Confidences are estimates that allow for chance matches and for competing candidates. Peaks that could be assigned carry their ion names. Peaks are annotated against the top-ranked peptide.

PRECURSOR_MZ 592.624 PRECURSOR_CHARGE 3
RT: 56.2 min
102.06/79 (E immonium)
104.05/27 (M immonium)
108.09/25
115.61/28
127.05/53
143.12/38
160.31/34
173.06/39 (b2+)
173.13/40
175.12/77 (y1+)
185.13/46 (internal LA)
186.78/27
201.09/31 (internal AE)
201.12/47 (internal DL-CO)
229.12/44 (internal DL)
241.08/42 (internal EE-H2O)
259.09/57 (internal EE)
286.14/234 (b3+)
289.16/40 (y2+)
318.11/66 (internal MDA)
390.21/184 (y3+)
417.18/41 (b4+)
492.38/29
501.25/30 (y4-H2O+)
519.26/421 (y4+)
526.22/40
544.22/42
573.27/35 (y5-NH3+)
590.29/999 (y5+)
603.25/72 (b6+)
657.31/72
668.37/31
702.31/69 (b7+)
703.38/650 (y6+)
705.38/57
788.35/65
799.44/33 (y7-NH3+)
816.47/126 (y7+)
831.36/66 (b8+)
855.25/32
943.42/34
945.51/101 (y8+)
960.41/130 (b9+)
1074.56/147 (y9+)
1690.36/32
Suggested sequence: GDLMDAVEEILAETNR
Confidence: 0.99
Modified residues: none
Formula: C73H122N20O29S
Theoretical neutral mass: 1774.8407 Da
Matched intensity: 85%
Bonds covered: 13 of 15
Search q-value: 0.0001
Source protein: Ribonucleoside-triphosphate reductase class III catalytic subunit (SAMN02745219_00654, A0A1M6CET6)
Neutral mass: 1774.850 Da

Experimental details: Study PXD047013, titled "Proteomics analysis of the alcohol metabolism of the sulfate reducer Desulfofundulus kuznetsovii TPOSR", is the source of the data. The sample was taken from Desulfofundulus sp. TPOSR. Sample details: strain: TPOSR (DSM 110707); genome: GCF_011393055.1; material: cells; treatment: lactate (20 mM) as electron donor; time: mid-exponential phase. Digested with trypsin. How were the spectra acquired? On Orbitrap Exploris 480, using HCD.